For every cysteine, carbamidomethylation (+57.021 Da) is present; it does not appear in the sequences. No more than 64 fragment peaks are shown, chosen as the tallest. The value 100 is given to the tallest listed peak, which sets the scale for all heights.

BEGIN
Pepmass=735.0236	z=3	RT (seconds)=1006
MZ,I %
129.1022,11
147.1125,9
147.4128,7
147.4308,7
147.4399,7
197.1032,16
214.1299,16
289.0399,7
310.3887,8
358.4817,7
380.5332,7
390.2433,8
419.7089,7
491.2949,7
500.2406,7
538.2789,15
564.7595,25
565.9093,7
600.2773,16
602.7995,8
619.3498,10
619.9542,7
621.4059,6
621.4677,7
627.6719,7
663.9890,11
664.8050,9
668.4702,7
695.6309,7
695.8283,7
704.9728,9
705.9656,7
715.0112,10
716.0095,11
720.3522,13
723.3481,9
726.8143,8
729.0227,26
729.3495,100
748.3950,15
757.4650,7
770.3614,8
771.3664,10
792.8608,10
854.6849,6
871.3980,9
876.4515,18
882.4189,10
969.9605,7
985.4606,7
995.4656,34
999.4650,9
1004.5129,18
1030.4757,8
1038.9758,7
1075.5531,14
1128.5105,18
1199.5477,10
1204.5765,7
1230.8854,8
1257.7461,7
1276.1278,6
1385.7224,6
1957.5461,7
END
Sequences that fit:
* GRPEMAGATQEAQQEQTRSK	0.99
Modifications: none
Molecular formula: C87H147N31O34S
Error: +1.9 ppm
Matched intensity: 62%
Backbone bonds with an ion: 14 of 19
Precursor neutral mass: 2202.049 Da
Order not shown by the fragments: G1-R2, P3-E4, M5-A8
Peak labels: prec-NH3^3 729.3495; y18^2 995.4656; prec-H2O^3 729.0227; b11^2 564.7595; y8 1004.5129; y7 876.4515; b11 1128.5105; b2 214.1299; b2-NH3 197.1032; b12^2 600.2773; y9^2 538.2789; y6 748.3950; y9 1075.5531; y1-H2O 129.1022; y16^2 882.4189; b15^2 792.8608; y5 619.3498; b12 1199.5477; b10 999.4650; b9 871.3980; y1 147.1125; y10^2 602.7995; b8 770.3614; y3 390.2433; y10 1204.5765; b10^2 500.2406; b18^2 985.4606; y4 491.2949

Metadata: The sample: run type: standard. These are HCD spectra. Origin: chemical peptide synthesis.